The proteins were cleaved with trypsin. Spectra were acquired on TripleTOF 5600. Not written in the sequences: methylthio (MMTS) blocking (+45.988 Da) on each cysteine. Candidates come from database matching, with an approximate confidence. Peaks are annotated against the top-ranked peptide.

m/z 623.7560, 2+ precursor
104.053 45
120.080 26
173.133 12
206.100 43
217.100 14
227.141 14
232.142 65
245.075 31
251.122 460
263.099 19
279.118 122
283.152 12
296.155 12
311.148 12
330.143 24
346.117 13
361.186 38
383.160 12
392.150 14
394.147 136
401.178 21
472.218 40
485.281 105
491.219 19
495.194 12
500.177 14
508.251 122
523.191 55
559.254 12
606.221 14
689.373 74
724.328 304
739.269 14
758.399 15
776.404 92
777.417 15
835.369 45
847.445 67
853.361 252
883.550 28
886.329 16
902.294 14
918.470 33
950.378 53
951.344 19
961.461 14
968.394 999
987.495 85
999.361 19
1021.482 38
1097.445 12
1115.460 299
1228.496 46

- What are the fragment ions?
  y2+ 232.142, y3+ 361.186, y4+ 508.251, y6+ 724.328, y7+ 853.361, y8+ 968.394, y9+ 1115.460, b2+ 279.118, b3+ 394.147, b4+ 523.191, b6+ 739.269, b7+ 886.329, y4-NH3+ 491.219, y7-H2O+ 835.369, y8-H2O+ 950.378, y8-NH3+ 951.344, y9-H2O+ 1097.445, b5-H2O+ 606.221, a2+ 251.122, a4+ 495.194, DE internal 245.075, FD internal 263.099, FDE internal 392.150, M immonium 104.053, F immonium 120.080

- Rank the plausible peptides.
  MFDETDFEGR, probability 99%

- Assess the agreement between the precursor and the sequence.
  The calculated value is m/z 623.7559, and the resulting error is +0.2 ppm.

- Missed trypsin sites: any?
  Zero missed sites.